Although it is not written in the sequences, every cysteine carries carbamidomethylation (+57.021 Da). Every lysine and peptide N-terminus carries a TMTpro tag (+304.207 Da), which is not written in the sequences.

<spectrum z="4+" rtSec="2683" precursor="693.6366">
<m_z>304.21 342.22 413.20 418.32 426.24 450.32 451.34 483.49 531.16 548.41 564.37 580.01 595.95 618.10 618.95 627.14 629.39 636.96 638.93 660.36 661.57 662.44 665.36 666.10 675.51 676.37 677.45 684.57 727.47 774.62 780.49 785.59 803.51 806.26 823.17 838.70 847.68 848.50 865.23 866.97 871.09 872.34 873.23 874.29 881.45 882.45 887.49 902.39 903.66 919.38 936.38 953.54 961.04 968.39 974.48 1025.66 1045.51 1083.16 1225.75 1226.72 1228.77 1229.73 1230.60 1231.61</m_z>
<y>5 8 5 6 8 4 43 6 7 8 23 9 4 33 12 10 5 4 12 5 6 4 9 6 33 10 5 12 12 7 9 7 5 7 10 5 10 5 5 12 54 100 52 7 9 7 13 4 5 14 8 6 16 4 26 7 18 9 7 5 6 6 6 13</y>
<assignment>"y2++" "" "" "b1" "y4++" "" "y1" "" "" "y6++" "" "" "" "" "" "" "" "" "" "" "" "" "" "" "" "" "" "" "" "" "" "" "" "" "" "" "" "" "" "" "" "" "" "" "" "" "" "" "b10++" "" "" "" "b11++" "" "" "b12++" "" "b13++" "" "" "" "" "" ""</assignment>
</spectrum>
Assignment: ITEQPLKEEEDEDRK (0.99)
Mods: only the fixed ones
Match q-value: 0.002
Species: Homo sapiens
Measured neutral mass: 2770.517 Da

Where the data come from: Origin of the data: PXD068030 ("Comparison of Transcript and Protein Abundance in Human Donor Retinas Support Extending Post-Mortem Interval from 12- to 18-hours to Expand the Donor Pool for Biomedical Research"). The sample comes from Homo sapiens. The proteins had been digested by trypsin. Acquired on Orbitrap Eclipse with CID. Fragment masses are of low resolution, good to about 0.5 m/z.